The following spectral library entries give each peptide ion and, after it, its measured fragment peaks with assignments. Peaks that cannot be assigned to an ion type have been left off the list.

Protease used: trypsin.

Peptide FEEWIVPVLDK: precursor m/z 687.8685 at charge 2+
102.055 4 immonium E
120.081 50 immonium F
147.112 5 y1
159.092 9 immonium W
169.132 4 int. VP-CO
197.128 9 int. VP
249.124 48 a2
259.091 5 int. EE
262.141 9 y2
272.176 3 int. WI-CO
277.119 43 b2
288.137 3 int. EW-CO
296.198 3 int. VPV
298.120 4 int. EW-H2O
300.169 3 int. WI
310.213 9 int. IVP
316.129 8 int. EW
375.224 17 y3
406.161 23 b3
411.203 7 int. EWI-H2O
425.240 11 int. PVLD
429.214 7 int. EWI
445.172 3 int. EEW
564.243 6 a4
571.345 100 y5
592.237 7 b4
670.415 42 y6
783.499 33 y7
969.575 22 y8
1098.621 16 y9
Confidence: 99%

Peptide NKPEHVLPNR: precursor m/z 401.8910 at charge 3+
102.055 7 immonium E
110.071 86 immonium H
112.087 8 immonium R-NH3
175.119 40 y1
364.161 14 int. PEH
368.214 45 y6++
386.215 100 y3
499.299 77 y4
545.312 12 y9++
589.268 10 b5-NH3
598.367 57 y5
606.299 37 b5
687.351 10 b6-H2O
735.426 24 y6
864.473 17 y7
961.525 45 y8
Confidence: 99%

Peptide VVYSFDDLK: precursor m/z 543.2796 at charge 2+
120.081 4 immonium F
129.102 40 y1-H2O
136.075 26 immonium Y
147.113 6 y1
171.149 82 a2
199.144 28 b2
223.108 4 int. YS-CO
251.104 3 int. YS
260.197 12 y2
378.131 5 int. FDD
465.162 6 int. SFDD
490.254 6 y4
637.319 14 y5
724.354 35 y6
869.396 6 y7-H2O
887.412 100 y7
986.482 14 y8
Confidence: 99%